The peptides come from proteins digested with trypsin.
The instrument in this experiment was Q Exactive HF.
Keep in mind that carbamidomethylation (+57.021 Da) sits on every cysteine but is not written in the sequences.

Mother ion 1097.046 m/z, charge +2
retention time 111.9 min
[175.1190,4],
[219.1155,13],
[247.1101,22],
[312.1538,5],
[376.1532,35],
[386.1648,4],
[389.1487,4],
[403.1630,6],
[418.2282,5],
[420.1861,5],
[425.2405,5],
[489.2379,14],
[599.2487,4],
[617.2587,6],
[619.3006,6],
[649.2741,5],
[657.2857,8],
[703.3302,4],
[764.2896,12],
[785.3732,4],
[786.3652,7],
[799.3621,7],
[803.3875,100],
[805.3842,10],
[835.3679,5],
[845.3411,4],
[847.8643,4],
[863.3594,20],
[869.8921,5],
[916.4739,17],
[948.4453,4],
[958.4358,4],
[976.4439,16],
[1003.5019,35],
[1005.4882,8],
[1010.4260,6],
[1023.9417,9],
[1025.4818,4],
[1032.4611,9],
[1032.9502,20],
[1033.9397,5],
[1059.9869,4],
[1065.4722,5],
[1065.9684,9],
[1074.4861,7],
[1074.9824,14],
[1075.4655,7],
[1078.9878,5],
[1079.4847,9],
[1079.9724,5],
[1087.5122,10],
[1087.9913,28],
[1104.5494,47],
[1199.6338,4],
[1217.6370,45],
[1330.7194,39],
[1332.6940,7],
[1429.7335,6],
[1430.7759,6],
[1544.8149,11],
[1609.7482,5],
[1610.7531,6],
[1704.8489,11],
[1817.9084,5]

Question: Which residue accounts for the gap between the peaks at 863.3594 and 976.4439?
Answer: The gap amounts to 113.0845; the matching residue is leucine or isoleucine (L/I) at residue mass 113.0841.

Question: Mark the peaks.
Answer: y4 (418.2282), y6 +SN (619.3006), y8 +PS (803.3875), y9 +L (916.4739), y10 +S (1003.5019), y11 +T (1104.5494), y12 +L (1217.6370), y13 +I (1330.7194), y15 +DV (1544.8149), y16 +C (1704.8489), y17 +L (1817.9084), b2 +M(+15.99)V (247.1101), b3 +E (376.1532), b4 +L (489.2379), b5 +C (649.2741), b6 +D (764.2896), b7 +V (863.3594), b8 +I (976.4439), y8-H2O (785.3732), y8-NH3 (786.3652), y11-NH3 (1087.5122), y12-H2O (1199.6338), b3-CH4SO (312.1538), b4-CH4SO (425.2405), b7-CH4SO (799.3621), b7-H2O (845.3411), b8-H2O (958.4358), a2 (219.1155), a7 (835.3679), a8 (948.4453), internal-PSSN (386.1648), internal-LCD (389.1487), internal-ELC (403.1630)

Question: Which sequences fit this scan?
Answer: M(+15.99)VELCDVILTSLPSSNAAEK
Reliability: very high

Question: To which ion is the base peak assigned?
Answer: That's y8 at m/z 803.3875, in other words the last 8 residues (PSSNAAEK), charge 1+.

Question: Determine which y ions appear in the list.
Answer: y4, y6, y8, y9, y10, y11, y12, y13, y15, y16 and y17.

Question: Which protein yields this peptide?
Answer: 3-hydroxyisobutyrate dehydrogenase (BATR1942_02815, A0ABM5LUM6), residues 54 to 73.